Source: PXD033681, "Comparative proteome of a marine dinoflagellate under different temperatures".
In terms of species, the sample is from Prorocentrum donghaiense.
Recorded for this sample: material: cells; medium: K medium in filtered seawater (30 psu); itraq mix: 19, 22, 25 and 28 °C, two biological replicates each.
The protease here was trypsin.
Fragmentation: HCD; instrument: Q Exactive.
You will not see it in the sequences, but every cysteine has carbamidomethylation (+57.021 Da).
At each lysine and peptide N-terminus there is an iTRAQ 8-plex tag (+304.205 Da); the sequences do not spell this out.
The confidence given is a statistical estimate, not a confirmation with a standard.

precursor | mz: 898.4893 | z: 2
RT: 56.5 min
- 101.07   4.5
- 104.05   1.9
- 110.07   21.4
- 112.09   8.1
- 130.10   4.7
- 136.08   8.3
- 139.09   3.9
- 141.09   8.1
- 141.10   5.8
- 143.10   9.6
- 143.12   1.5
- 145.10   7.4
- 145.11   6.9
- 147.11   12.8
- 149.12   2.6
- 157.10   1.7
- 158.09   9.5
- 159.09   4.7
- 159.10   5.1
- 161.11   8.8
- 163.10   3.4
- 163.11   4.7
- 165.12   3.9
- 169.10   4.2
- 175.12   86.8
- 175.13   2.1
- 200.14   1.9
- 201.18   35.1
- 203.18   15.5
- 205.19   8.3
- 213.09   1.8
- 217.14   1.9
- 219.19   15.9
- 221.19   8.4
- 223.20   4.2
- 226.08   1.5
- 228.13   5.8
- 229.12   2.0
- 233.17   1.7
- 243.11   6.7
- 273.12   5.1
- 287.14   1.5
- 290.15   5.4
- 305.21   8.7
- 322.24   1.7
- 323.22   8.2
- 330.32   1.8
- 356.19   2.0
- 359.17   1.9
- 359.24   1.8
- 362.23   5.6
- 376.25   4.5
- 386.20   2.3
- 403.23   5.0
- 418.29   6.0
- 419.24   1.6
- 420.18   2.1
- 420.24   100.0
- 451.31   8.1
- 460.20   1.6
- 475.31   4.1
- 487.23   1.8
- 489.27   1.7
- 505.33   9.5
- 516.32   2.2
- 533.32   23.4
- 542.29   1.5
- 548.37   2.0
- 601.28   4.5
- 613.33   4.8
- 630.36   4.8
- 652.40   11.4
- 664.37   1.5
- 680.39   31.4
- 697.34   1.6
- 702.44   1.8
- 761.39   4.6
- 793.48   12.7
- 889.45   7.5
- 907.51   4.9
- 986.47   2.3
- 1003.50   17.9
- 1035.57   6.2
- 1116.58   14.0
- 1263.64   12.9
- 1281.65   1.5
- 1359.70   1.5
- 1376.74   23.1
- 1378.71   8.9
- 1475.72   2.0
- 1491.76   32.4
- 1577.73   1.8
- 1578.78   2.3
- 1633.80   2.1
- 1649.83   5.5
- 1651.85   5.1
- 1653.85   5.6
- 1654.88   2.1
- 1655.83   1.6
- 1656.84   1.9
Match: DLFINQMNLLDR
Confidence: 99%
Other contenders: nothing close
Mods: only the fixed ones | Molecular formula: C72[13C]7H130N21[15N]O23S | Calculated mass: 1794.9605 Da | Precursor mass error: +2.0 ppm | Explained intensity: 55% | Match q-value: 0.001 | Order not fixed by the main ion series: none
Interpreted peaks: 175.12 -> y_1, 290.15 -> y_2, 403.23 -> y_3, 516.32 -> y_4, 630.36 -> y_5, 761.39 -> y_6, 889.45 -> y_7, 1003.50 -> y_8, 1116.58 -> y_9, 1263.64 -> y_10, 1376.74 -> y_11, 420.24 -> b_1, 533.32 -> b_2, 680.39 -> b_3, 793.48 -> b_4, 907.51 -> b_5, 1035.57 -> b_6, 158.09 -> y_1-NH3, 273.12 -> y_2-NH3, 386.20 -> y_3-NH3, 613.33 -> y_5-NH3, 986.47 -> y_8-NH3, 1359.70 -> y_11-NH3, 505.33 -> a_2, 652.40 -> a_3, 200.14 -> internal IN-CO, 228.13 -> internal IN, 229.12 -> internal LD, 243.11 -> internal NQ, 356.19 -> internal INQ, 359.17 -> internal MNL, 487.23 -> internal INQM, 101.07 -> immonium Q, 104.05 -> immonium M, 112.09 -> immonium R-NH3